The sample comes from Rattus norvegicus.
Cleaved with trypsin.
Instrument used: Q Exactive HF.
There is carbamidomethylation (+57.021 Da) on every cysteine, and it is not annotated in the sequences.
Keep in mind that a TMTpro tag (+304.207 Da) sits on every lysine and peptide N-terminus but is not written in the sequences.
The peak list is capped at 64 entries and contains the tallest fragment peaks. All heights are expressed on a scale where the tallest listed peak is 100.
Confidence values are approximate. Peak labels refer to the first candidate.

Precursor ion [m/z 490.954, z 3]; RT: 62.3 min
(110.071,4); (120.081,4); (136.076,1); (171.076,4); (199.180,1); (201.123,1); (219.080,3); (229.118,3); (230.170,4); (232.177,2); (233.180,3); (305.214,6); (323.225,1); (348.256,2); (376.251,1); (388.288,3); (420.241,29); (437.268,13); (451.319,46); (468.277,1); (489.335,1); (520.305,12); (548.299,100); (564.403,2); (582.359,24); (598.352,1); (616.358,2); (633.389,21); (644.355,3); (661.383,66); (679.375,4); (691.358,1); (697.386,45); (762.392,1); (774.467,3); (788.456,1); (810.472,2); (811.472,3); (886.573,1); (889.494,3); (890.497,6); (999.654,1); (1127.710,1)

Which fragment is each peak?
451.319 is y1, 582.359 is y2, 697.386 is y3, 810.472 is y4, 420.241 is b1, 548.299 is b2, 661.383 is b3, 774.467 is b4, 889.494 is b5, 679.375 is y3-H2O, 644.355 is b3-NH3, 520.305 is a2, 633.389 is a3, 201.123 is internal ID-CO, 229.118 is internal ID, 305.214 is cleaved tag

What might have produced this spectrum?
DQLIDMK
Confidence: high

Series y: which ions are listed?
y1, y2, y3 and y4.